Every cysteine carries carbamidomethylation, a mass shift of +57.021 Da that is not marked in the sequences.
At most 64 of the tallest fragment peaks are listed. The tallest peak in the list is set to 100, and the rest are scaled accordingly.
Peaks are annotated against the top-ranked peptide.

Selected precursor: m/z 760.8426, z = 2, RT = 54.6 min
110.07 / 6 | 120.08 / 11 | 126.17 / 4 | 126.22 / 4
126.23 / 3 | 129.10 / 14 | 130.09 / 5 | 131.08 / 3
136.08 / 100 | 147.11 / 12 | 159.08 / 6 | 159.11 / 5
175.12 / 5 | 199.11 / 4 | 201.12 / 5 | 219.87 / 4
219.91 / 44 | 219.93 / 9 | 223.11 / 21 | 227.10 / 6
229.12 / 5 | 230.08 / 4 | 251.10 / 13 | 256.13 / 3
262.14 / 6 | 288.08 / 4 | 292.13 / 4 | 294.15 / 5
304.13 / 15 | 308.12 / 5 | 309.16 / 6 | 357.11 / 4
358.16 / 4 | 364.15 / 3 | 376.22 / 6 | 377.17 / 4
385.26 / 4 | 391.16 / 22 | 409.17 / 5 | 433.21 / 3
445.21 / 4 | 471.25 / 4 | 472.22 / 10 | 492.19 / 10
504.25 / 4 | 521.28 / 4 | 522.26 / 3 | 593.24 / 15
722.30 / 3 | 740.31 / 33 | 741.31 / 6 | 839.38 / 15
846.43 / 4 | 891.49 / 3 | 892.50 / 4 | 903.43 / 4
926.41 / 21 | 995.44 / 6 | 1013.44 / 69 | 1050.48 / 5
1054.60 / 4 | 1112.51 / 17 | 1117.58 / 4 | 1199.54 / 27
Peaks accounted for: 147.11 is y(1) +K; 262.14 is y(2) +D; 377.17 is y(3) +D; 492.19 is y(4) +D; 593.24 is y(5) +T; 740.31 is y(6) +F; 839.38 is y(7) +V; 926.41 is y(8) +S; 1013.44 is y(9) +S; 1112.51 is y(10) +V; 1199.54 is y(11) +S; 159.08 is b(2) +GT; 409.17 is b(4) +YS; 129.10 is y(1)-H2O; 130.09 is y(1)-NH3; 722.30 is y(6)-H2O; 995.44 is y(9)-H2O; 304.13 is b(3)-H2O; 391.16 is b(4)-H2O; 131.08 is a(2); 294.15 is a(3); 223.11 is internal-YS-CO; 251.10 is internal-YS; 364.15 is internal-FTD; 120.08 is Imm-F; 136.08 is Imm-Y
Proposed sequence: GTYSVSSVFTDDDK 99%
Modified residues: none
Chemical formula: C65H97N15O27
Calculated monoisotopic mass: 1519.6678 Da
Error: +1.8 ppm
Share of listed intensity explained: 68%
Cleavages seen: 12 of 13
Taxon: Drosophila melanogaster
Neutral mass: 1519.671 Da

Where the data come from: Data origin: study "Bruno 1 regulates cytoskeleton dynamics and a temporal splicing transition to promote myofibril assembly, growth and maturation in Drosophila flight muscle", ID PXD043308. Source organism: Drosophila melanogaster. Sample details: material: flight muscle. Digestion enzyme: trypsin. Mass spectrometer: Q Exactive HF. Fragmentation method: HCD.